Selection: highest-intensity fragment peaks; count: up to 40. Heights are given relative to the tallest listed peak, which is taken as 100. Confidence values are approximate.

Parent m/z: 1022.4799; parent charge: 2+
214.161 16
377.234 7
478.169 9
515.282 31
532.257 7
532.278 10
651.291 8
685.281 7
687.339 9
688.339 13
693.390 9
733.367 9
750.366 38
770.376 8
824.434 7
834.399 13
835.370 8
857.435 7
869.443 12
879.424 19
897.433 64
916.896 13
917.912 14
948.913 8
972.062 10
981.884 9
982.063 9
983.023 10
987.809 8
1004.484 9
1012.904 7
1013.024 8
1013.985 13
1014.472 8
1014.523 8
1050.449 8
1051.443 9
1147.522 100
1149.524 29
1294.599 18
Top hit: VLYSSEAFPTN[Deamidated]FGDPEAAK (85%)
Mods: deamidation on N11; Error: -1.0 ppm; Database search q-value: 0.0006
Fragment annotation:
y5+: 515.282
b5-H2O+: 532.278
y7+: 687.339
b7+: 750.366
y8+: 834.399
a8+: 869.443
b8-H2O+: 879.424
b8+: 897.433
y11+: 1147.522
y12+: 1294.599

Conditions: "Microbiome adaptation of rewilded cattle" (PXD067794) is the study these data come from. Source species: Bos taurus. Recorded for this sample: material: feces; setting: rewilded free-ranging herd, forest and coastal foraging; extract: microbial cell protein, in-gel tryptic digest. The proteins were cleaved with trypsin. What were the spectra measured on? timsTOF Pro.